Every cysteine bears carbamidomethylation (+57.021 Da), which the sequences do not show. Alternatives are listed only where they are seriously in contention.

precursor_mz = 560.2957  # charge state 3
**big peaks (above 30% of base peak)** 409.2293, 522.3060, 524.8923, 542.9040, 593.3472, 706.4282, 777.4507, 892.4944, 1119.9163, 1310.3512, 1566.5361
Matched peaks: y5 (593.35), y8 (892.49), y4 (522.31), y6 (706.43)
Interpretation: SDAISEALDALAIFSR
ID confidence: probable
Could also be: none in contention
Mods: none
Formula: C73H119N19O26
Calculated mass: 1677.8574 Da
Error: +4.7 ppm
Matched intensity: 44%
Observed mass: 1677.865 Da
Residues the ladder does not order: S1-L8, D9-A10, I13-R16

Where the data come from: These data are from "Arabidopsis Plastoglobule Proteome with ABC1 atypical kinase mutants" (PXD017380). The analysed material came from Arabidopsis thaliana. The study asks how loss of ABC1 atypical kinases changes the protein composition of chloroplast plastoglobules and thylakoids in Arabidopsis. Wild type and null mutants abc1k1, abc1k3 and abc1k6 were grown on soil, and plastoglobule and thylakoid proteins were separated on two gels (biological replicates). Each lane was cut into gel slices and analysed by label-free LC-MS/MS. The sample: strain: Col-0; time: 2.5 weeks growth; medium: soil, 16 hour photoperiod. The proteins underwent trypsin digestion. Acquisition was done on Q Exactive.